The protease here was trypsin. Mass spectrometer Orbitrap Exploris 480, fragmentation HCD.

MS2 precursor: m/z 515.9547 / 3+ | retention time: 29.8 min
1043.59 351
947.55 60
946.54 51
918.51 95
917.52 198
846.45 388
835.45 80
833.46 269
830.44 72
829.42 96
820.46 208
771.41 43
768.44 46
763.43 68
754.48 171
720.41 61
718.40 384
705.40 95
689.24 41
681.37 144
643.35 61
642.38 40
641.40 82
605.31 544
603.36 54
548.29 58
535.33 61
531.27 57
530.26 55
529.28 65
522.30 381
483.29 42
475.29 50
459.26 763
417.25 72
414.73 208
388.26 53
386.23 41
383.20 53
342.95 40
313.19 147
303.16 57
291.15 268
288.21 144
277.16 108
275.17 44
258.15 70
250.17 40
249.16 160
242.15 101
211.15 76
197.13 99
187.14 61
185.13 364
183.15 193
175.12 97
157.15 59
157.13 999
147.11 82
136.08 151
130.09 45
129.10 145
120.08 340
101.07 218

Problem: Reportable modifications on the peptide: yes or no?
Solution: No, none to report.

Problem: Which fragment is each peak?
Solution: {"a2": 157.13, "y10²⁺": 522.30, "b2": 185.13, "y10": 1043.59, "Imm-F": 120.08, "y8": 833.46, "y1-H2O": 129.10, "y14²⁺": 681.37, "b3": 242.15, "y6": 705.40, "y1": 147.11, "y2-H2O": 258.15, "y9 isotope": 947.55, "y9": 946.54, "y4": 475.29, "y1-NH3": 130.09}

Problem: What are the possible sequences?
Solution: ALGGGFPIGAMVAKEK
Conf.: 99%
Probably mixed in: AIQLGMELR, 2+, precursor 515.79. Ions: y1 175.12, y2 288.21, b3 313.19, y3 417.25, b5 483.29, y4 548.29, y5 605.31, y6 718.40, y7 846.45